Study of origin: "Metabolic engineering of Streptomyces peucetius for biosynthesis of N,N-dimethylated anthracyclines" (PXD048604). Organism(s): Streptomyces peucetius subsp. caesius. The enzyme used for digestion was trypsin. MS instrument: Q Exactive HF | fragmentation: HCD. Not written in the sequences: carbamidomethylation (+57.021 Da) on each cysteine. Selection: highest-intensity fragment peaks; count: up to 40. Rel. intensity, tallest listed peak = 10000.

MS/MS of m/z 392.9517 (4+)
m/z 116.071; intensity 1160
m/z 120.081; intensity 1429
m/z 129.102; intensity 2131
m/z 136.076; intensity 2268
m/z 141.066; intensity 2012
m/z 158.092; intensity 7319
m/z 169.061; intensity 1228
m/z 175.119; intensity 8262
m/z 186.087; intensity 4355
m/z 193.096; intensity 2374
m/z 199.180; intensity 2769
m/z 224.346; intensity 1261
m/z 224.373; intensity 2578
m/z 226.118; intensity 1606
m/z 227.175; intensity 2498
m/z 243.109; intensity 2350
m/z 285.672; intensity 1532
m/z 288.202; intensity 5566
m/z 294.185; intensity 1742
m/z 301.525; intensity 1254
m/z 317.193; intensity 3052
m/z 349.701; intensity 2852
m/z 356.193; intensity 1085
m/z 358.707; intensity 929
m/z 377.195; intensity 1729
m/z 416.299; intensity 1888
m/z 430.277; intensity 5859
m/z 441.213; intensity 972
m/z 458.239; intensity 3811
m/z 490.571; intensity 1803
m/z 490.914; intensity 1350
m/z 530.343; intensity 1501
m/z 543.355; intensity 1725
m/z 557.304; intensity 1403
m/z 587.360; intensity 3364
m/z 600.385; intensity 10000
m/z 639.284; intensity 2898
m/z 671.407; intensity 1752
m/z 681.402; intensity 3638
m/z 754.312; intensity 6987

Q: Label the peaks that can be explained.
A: 175.119 is y1+; 158.092 is y1-NH3+; 288.202 is y2+; 587.360 is y5+; 349.701 is y6-H2O++; 136.076 is imm Y; 129.102 is a2+; 416.299 is y3+; 490.571 is y12+++; 294.185 is y5++; 377.195 is internal GYR; 285.672 is y5-NH3++; 530.343 is y4+; 120.081 is imm F; 358.707 is y6++

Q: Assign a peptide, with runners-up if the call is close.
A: VGYRFDDEGNKIR
Confidence: firm
Probably co-isolated: NAGLLAAR/2 at m/z 393.24, with 186.087 is b2+; 243.109 is b3+; 317.193 is y3+; 356.193 is b4+; 430.277 is y4+; 600.385 is y6+